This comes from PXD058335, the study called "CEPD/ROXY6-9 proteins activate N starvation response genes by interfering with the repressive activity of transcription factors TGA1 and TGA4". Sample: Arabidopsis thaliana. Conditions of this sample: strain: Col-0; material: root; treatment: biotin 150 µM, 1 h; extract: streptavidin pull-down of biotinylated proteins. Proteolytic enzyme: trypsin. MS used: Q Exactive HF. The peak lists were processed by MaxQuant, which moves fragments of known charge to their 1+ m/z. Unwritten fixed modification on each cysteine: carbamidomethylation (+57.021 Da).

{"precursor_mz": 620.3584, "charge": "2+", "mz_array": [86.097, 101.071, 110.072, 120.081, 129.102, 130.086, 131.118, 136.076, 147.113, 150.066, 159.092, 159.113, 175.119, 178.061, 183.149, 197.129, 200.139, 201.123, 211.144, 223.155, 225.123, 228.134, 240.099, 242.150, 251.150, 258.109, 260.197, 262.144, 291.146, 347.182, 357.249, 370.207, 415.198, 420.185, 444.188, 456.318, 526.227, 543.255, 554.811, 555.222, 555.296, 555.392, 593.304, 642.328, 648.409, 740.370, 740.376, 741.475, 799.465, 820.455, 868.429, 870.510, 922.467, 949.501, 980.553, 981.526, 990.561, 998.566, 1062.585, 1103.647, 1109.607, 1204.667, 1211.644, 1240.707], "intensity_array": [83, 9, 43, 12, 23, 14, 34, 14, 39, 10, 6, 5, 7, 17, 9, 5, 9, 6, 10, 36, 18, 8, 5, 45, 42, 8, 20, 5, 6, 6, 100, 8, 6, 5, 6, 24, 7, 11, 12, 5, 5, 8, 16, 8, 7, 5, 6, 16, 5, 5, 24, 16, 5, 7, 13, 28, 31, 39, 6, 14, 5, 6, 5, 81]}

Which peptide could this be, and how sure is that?
LQQEWVVPLK
Reliability: 0.99

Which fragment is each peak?
357.249	y3
86.097	imm(L/I)
242.150	b2
998.566	y8
147.113	y1
456.318	y4
129.102	y1-H2O
260.197	y2
225.123	b2-NH3
870.510	y7
130.086	y1-NH3
980.553	y8-H2O
554.811	y9-H2O 2+
543.255	internal QEWV
211.144	internal PL
183.149	internal PL-CO
101.071	imm(Q)
555.392	y5
370.207	b3
258.109	internal QE
444.188	internal QEW
159.092	imm(W)
415.198	internal EWV
1109.607	y9-NH3
197.129	internal VP
240.099	internal QE-H2O

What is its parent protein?
Methylenetetrahydrofolate reductase (NADH) 1 (MTHFR1, Q9SE60), residues 380 to 389 (not unique: other genes encoding it, 5).